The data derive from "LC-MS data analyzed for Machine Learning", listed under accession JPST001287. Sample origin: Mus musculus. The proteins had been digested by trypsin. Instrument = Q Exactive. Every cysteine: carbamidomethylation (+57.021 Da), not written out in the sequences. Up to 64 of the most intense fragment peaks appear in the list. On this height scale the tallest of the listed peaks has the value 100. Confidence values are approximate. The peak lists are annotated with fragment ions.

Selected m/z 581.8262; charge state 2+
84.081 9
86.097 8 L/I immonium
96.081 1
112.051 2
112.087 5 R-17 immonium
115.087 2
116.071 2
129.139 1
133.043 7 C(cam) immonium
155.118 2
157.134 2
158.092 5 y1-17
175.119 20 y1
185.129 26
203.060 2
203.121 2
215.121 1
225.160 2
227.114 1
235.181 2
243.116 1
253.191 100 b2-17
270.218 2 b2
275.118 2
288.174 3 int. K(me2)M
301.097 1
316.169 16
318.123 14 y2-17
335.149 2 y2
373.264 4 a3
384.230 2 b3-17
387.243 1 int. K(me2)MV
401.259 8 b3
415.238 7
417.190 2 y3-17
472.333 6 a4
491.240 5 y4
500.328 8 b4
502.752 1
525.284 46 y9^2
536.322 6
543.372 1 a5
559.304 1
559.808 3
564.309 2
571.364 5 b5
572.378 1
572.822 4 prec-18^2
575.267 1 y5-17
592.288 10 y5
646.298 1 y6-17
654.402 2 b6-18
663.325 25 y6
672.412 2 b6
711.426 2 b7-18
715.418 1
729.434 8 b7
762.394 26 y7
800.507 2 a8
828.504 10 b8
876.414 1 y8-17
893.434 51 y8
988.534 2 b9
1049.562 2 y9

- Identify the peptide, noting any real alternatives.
  #1 IK(me2)MVATGVCR, probability 0.90

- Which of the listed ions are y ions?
  y1, y2, y4, y5, y6, y7, y8 and y9.

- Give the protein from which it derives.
  Alcohol dehydrogenase 1 (Adh1, P00329), residues 39 to 48.